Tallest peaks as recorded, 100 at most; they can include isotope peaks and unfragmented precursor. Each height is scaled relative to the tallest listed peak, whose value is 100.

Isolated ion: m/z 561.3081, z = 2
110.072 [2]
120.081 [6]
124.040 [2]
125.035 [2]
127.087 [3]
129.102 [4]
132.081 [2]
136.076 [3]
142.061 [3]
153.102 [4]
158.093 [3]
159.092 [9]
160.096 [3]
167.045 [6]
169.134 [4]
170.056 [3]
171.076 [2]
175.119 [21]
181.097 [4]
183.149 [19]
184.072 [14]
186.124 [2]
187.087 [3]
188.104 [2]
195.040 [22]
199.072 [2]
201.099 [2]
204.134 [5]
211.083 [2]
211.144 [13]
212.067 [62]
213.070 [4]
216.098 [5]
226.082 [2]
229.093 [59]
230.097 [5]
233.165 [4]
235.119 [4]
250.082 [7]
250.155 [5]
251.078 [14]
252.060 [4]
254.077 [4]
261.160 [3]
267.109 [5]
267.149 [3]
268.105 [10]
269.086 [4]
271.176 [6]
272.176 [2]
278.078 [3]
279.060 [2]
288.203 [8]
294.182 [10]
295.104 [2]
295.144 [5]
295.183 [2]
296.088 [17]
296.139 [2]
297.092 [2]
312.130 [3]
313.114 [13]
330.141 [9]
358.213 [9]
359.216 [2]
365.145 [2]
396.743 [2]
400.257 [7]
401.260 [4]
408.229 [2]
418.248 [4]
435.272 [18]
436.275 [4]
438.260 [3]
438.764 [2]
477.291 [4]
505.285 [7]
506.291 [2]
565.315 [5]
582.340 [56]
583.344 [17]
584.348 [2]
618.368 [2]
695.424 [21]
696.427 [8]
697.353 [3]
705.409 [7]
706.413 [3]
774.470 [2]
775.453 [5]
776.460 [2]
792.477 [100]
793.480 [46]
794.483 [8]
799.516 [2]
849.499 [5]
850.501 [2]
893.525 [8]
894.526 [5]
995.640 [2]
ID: NNTPIFFIR, 99%
Elemental formula: C53H80N14O13 | Theoretical neutral mass: 1120.6029 Da | Backbone bonds with an ion: 7 of 8 | Protein match: Catalase (CAT, P04040) | Position in protein: 148-156 | Precursor neutral mass: 1120.602 Da
Peak labels: 792.477 (y6+) | 212.067 (b2-NH3+) | 229.093 (b2+) | 582.340 (y4+) | 793.480 (y6+ M+1) | 695.424 (y5+) | 175.119 (y1+) | 183.149 (int PI-CO) | 435.272 (y3+) | 583.344 (y4+ M+1) | 211.144 (int PI) | 313.114 (b3-NH3+) | 330.141 (b3+) | 358.213 (int PIF) | 893.525 (y7+) | 696.427 (y5+ M+1) | 794.483 (y6+ M+2) | 288.203 (y2+) | 505.285 (int PIFF) | 120.081 (imm. F) | 271.176 (y2-NH3+) | 295.144 (int FF) | 216.098 (int NT) | 775.453 (y6-NH3+) | 230.097 (b2+ M+1) | 565.315 (y4-NH3+) | 894.526 (y7+ M+1) | 436.275 (y3+ M+1) | 213.070 (b2-NH3+ M+1) | 233.165 (int IF-CO) | 418.248 (y3-NH3+) | 261.160 (int IF) | 158.093 (y1-NH3+) | 438.260 (y7-H2O++) | 267.149 (int FF-CO) | 312.130 (b3-H2O+) | 211.083 (b2-H2O+) | 408.229 (int IFF) | 188.104 (int NT-CO) | 396.743 (y6++) | 584.348 (y4+ M+2) | 618.368 (int PIFFI) | 776.460 (y6-NH3+ M+1) | 201.099 (a2+) | 506.291 (int PIFF M+1) | 438.764 (y7-H2O++ M+1) | 359.216 (int PIF M+1)

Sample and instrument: Sampled organism(s): Homo sapiens. Fragmentation mode: HCD.